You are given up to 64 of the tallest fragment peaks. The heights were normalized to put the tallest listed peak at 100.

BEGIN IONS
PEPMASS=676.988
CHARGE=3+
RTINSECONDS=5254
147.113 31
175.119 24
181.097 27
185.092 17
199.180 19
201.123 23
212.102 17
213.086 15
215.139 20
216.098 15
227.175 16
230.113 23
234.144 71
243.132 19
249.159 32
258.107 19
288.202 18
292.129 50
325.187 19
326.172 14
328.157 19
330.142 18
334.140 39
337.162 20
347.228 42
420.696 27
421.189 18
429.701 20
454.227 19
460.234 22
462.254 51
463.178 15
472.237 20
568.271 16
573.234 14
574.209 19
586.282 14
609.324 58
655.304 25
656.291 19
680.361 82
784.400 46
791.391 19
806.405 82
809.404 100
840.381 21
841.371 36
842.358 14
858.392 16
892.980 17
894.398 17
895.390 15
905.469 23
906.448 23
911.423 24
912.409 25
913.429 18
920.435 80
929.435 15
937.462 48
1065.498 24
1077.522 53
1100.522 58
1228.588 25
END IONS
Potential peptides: {"QTIENSQGAYQEAFDISK": 0.99}
Calculated mass: 2027.9436 Da
Cleavages seen: 14 of 17
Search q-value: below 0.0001
Taxon: Mus musculus
Observed mass: 2027.942 Da
Order taken from the database: Q1-T2, I3-E4, S6-Q7
Interpreted peaks:
147.113  y1
201.123  int IS
212.102  b2-H2O
213.086  b2-NH3
215.139  int TI
216.098  int SQ
230.113  b2
234.144  y2
243.132  int IE
258.107  int QE
292.129  int YQ
325.187  b3-H2O
326.172  b3-NH3
330.142  int NSQ
334.140  int AFD
347.228  y3
454.227  b4-H2O
460.234  y8-H2O(2+)
462.254  y4
472.237  b4
568.271  b5-H2O
586.282  b5
609.324  y5
655.304  b6-H2O
656.291  b6-NH3
680.361  y6
791.391  y7-H2O
809.404  y7
840.381  b8-H2O
841.371  b8-NH3
858.392  b8
911.423  b9-H2O
912.409  b9-NH3
920.435  y8-NH3
929.435  b9
937.462  y8
1100.522  y9
1228.588  y11

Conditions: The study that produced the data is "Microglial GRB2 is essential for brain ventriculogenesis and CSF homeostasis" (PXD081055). Sample from Mus musculus. Sample conditions: material: whole brain; genotype: microglia-specific Grb2 knockout (Cx3cr1-Cre Grb2 fl/fl); health: hydrocephalus. Protein cleavage by trypsin. Mass spectrometer Q Exactive Plus, fragmentation HCD.